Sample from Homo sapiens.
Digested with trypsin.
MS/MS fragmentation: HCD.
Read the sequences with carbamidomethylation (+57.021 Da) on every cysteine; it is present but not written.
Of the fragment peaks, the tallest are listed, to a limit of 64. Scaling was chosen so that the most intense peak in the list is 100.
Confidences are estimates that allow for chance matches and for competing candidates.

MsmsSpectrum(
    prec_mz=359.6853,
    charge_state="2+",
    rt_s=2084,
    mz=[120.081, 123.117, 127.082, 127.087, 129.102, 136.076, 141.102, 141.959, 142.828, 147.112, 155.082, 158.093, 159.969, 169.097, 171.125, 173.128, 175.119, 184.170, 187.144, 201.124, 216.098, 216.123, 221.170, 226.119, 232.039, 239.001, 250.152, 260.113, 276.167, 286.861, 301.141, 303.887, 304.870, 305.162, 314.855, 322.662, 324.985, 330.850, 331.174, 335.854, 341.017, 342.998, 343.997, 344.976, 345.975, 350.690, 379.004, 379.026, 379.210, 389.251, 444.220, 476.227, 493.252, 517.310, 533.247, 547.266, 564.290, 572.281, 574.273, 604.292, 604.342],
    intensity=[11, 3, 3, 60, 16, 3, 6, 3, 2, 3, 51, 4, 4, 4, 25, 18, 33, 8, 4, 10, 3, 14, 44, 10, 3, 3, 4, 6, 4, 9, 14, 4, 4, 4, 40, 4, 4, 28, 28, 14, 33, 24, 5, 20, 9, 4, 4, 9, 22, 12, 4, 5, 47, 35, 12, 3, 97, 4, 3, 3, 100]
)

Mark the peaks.
564.290 (y5), 127.087 (a2), 155.082 (b2), 493.252 (y4), 175.119 (y1), 331.174 (y6++), 379.210 (y3), 120.081 (imm F), 226.119 (b3), 476.227 (y4-NH3), 158.093 (y1-NH3), 322.662 (y6-NH3++), 305.162 (y2-NH3), 547.266 (y5-NH3)

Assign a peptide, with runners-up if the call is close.
GPANGFR
Certainty: 95%
Other possibilities: none found